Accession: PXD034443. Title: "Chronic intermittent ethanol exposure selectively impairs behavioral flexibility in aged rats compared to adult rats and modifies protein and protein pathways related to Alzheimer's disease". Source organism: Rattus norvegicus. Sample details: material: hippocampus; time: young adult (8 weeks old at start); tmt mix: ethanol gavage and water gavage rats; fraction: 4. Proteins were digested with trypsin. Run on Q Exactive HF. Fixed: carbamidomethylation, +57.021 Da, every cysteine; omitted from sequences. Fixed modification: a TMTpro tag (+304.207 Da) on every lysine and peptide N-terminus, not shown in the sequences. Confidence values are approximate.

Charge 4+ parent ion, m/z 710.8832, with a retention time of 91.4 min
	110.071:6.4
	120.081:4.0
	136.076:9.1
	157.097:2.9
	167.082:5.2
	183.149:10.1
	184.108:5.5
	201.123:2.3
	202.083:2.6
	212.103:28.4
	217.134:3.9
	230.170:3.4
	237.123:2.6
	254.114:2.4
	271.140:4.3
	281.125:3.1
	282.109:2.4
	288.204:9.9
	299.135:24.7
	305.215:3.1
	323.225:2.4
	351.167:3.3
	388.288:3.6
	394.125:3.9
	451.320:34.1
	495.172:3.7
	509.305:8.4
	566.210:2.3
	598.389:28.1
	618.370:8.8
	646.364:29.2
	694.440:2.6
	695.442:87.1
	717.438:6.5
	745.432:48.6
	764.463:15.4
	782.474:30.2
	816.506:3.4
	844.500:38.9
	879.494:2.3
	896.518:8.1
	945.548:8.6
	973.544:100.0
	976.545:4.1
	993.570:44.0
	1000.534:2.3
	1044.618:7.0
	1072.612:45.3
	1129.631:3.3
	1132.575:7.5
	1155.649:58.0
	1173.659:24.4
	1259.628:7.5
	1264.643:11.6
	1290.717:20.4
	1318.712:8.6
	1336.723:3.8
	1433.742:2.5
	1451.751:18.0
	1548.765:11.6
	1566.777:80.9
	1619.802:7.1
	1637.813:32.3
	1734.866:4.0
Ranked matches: {"GFHVVEVTYDDAPIPNSPFK": "99%"}
Modifications: only the fixed ones | Precursor error: -0.2 ppm | Matched intensity: 89% | Bond coverage: 18 of 19 | Protein: Filamin B (Flnb, A0A0G2JXT8) | Species: Rattus norvegicus | Observed mass: 2839.504 Da | Order not fixed by the main ion series: G1-F2
Peak labels: 451.320 = y_1, 598.389 = y_2, 695.442 = y_3, 782.474 = y_4, 896.518 = y_5, 993.570 = y_6, 509.305 = b_2, 646.364 = b_3, 745.432 = b_4, 844.500 = b_5, 973.544 = b_6, 1072.612 = b_7, 1173.659 = b_8, 1336.723 = b_9, 1451.751 = b_10, 1566.777 = b_11, 1637.813 = b_12, 1734.866 = b_13, 764.463 = y_4-18, 879.494 = y_5-17, 976.545 = y_6-17, 1155.649 = b_8-18, 1318.712 = b_9-18, 1433.742 = b_10-18, 1548.765 = b_11-18, 1619.802 = b_12-18, 618.370 = a_3, 717.438 = a_4, 816.506 = a_5, 945.548 = a_6, 1044.618 = a_7, 184.108 = internal PN-28, 201.123 = internal VT, 202.083 = internal NS, 212.103 = internal PN, 281.125 = internal PNS-18, 299.135 = internal PNS, 394.125 = internal YDD, 495.172 = internal TYDD, 110.071 = immonium H, 120.081 = immonium F, 136.076 = immonium Y, 305.215 = tag ion